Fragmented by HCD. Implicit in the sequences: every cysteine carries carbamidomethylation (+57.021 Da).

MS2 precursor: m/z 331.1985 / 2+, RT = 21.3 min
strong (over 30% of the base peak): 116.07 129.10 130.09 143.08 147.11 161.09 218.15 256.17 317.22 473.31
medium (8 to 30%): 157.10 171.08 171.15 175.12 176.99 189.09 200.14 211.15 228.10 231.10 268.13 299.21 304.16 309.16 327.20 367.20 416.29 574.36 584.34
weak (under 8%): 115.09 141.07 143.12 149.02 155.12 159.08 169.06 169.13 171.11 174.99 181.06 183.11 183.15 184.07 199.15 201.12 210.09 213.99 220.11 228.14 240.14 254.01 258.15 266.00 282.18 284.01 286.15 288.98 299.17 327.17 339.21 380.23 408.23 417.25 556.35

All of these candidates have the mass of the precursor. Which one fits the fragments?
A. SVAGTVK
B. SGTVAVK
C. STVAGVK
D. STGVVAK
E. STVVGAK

(D)
Matching b and y ions: 3 for A, 4 for B, 4 for C, 7 for D and 5 for E.

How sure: 0.99
Peak identities: y1-H2O = 129.10, y1-NH3 = 130.09, int. TG-H2O = 141.07, int. VA-CO = 143.12, y1 = 147.11, int. GV = 157.10, int. TG = 159.08, a2 = 161.09, b2-H2O = 171.08, int. VA = 171.11, int. VV-CO = 171.15, b2 = 189.09, int. VV = 199.15, y2-H2O = 200.14, y2-NH3 = 201.12, y2 = 218.15, b3-H2O = 228.10, int. TGV-H2O = 240.14, int. GVV = 256.17, int. TGV = 258.15, y3-H2O = 299.21, y3 = 317.22, b4-H2O = 327.17, int. GVVA = 327.20, y4 = 416.29, y5 = 473.31, y6-H2O = 556.35, y6 = 574.36